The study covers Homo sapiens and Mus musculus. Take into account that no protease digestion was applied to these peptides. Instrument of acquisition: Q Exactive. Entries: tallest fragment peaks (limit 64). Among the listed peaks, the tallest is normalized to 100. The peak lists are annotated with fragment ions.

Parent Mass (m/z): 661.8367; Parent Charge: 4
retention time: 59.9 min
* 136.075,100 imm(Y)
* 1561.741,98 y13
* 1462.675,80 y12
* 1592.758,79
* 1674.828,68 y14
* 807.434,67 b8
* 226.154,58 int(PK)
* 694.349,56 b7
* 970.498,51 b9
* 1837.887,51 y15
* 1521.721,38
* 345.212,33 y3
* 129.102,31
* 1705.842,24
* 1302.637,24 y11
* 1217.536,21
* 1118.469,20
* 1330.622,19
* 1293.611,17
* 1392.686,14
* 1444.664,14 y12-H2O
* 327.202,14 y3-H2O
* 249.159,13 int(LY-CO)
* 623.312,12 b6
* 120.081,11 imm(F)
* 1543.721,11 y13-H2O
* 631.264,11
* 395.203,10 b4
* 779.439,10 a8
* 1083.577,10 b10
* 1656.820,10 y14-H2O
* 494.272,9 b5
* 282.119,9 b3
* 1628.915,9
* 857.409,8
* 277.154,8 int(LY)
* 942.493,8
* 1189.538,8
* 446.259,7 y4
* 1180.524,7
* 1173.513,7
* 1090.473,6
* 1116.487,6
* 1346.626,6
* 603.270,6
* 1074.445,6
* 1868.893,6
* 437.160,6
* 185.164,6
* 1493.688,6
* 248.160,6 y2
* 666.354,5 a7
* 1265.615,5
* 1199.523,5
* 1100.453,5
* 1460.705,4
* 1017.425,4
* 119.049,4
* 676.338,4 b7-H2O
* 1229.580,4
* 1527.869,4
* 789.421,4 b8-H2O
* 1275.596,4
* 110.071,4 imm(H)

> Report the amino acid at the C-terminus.
Threonine [T].

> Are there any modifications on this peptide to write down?
Yes. Mods: carbamidomethylation on C12.

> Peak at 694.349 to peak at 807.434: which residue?
Subtraction gives 113.085, which matches the residue mass of leucine or isoleucine (L/I) (113.084).

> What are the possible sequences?
GSHLVEALYLVC(cam)GERGFFYTPKT
Chance of being right: 99%

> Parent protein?
Insulin, isoform 2 (INS-IGF2, F8WCM5, Homo sapiens), residues 32 to 54; number of other genes with the same peptide: 1.

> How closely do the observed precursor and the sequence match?
Theory gives m/z 661.8362; the error is then +0.8 ppm.

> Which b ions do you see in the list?
b3, b4, b5, b6, b7, b8, b9 and b10.